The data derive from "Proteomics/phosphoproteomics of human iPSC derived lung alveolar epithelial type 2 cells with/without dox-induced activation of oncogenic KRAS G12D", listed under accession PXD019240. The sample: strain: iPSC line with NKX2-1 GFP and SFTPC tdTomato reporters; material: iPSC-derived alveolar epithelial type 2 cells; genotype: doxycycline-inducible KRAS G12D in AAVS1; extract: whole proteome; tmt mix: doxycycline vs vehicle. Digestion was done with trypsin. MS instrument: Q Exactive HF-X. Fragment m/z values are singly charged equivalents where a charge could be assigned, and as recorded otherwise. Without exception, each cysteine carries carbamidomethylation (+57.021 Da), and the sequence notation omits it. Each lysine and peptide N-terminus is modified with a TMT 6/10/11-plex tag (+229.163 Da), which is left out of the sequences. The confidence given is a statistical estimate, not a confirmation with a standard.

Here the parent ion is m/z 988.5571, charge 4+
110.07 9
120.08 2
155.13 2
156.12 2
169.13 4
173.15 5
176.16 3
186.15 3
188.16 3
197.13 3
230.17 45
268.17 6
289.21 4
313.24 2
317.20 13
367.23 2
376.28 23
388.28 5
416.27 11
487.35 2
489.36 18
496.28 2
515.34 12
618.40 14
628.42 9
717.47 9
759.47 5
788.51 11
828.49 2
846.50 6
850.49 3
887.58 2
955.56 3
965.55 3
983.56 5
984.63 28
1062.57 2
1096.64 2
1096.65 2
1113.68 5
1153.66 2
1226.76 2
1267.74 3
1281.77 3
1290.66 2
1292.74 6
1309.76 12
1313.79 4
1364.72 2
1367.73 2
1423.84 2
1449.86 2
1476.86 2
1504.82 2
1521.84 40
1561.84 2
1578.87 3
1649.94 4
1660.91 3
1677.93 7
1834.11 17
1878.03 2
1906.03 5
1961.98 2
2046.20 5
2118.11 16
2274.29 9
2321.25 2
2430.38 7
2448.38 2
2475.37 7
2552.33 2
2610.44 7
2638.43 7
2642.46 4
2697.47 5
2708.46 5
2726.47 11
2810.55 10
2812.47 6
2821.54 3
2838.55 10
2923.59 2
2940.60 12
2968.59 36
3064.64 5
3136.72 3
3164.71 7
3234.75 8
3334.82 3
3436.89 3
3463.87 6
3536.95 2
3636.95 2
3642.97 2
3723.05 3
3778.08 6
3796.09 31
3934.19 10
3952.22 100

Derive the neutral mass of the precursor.
A neutral mass of 3950.199 Da follows from (m/z − 1.00728) × 4.

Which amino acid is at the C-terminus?
K = lysine.

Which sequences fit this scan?
SVVLMSHLGRPDGVPMPDKYSLEPVAVELK
Reliability: confident
Close rivals: none in contention

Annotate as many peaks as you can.
imm. H = 110.07 | int(VP-CO) = 169.13 | int(VP) = 197.13 | tag ion = 230.17 | int(PVA) = 268.17 | a1 = 289.21 | b1 = 317.20 | int(PVAV) = 367.23 | y1 = 376.28 | a2 = 388.28 | b2 = 416.27 | a3 = 487.35 | y2 = 489.36 | int(PVAVE) = 496.28 | b3 = 515.34 | y3 = 618.40 | b4 = 628.42 | y4 = 717.47 | b5 = 759.47 | y5 = 788.51 | b6-H2O = 828.49 | b6 = 846.50 | y6 = 887.58 | a7 = 955.56 | b7-H2O = 965.55 | b7 = 983.56 | y7 = 984.63 | b8 = 1096.64 | y8-NH3 = 1096.65 | y8 = 1113.68 | b9 = 1153.66 | y9 = 1226.76 | a10 = 1281.77 | b10-NH3 = 1292.74 | b10 = 1309.76 | y10 = 1313.79 | y11 = 1476.86 | b12-NH3 = 1504.82 | b12 = 1521.84 | b13-NH3 = 1561.84 | b13 = 1578.87 | a14 = 1649.94 | b14-NH3 = 1660.91 | b14 = 1677.93 | y12 = 1834.11 | a16 = 1878.03 | b16 = 1906.03 | y14 = 2046.20 | b18 = 2118.11 | y16 = 2274.29 | y18 = 2430.38 | b19 = 2475.37 | a20 = 2610.44 | b20 = 2638.43 | y20 = 2642.46 | b21-NH3 = 2708.46 | a22 = 2810.55 | b22-NH3 = 2821.54 | b22 = 2838.55 | b24 = 3064.64 | b26 = 3234.75 | y27 = 3436.89

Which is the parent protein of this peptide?
Phosphoglycerate kinase 1 (PGK1, P00558), residues 57 to 86.

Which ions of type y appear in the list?
y1, y2, y3, y4, y5, y6, y7, y8, y9, y10, y11, y12, y14, y16, y18, y20 and y27.

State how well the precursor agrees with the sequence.
The error is +0.3 ppm, given a calculated m/z of 988.5568.